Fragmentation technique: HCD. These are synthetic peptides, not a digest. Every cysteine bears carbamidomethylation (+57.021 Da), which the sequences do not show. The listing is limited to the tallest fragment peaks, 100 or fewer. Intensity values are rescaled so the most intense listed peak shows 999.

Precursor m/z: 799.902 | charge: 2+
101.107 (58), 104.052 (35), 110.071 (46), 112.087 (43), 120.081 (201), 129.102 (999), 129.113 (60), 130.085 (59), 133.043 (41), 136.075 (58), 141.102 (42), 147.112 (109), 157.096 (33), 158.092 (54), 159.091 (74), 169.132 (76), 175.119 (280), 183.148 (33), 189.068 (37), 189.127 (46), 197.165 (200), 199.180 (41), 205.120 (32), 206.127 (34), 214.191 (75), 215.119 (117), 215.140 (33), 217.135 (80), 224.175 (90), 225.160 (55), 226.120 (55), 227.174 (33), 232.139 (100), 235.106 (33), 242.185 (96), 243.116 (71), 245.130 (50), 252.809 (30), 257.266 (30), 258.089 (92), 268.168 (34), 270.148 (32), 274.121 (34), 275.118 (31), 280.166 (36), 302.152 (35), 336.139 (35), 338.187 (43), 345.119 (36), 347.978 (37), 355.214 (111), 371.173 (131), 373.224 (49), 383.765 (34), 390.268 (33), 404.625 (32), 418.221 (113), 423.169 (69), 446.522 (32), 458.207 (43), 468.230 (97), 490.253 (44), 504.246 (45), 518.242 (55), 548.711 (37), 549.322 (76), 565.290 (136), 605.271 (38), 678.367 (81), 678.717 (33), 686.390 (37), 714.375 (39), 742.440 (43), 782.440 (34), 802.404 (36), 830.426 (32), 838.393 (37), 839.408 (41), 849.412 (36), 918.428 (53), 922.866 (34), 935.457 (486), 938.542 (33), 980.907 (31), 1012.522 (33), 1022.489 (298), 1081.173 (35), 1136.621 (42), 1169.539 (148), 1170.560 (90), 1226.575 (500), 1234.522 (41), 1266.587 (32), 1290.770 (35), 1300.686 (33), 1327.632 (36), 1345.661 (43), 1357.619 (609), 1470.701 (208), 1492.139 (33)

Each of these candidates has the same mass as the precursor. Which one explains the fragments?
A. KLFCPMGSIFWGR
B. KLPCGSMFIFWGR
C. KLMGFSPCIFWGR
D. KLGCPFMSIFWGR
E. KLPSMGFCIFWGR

Option C. The number of matched b and y ions is 8 for A, 8 for B, 15 for C, 8 for D and 9 for E.

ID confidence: secure
Annotated peaks:
y1 +R	175.119
y2 +G	232.139
y3 +W	418.221
y4 +F	565.290
y5 +I	678.367
y6 +C	838.393
y7 +P	935.457
y7^2+	468.230
y8 +S	1022.489
y9 +F	1169.539
y10 +G	1226.575
y11 +M	1357.619
y12 +L	1470.701
b2 +KL	242.185
b3 +M	373.224
y1-17	158.092
y7-17	918.428
y10-17^2+	605.271
b2-18	224.175
b2-17	225.160
b3-18	355.214
a1	101.107
a2	214.191
int. MG	189.068
int. LM-28	217.135
int. FS	235.106
int. LM	245.130
int. PC	258.089
int. CI	274.121
int. LMG	302.152
int. MGF	336.139
int. SPC	345.119
int. PCI	371.173
int. MGFS	423.169
int. SPCI	458.207
int. PCIF	518.242
immonium M	104.052
immonium R-17	112.087
immonium F	120.081
immonium R	129.113
immonium C(cam)	133.043
immonium W	159.091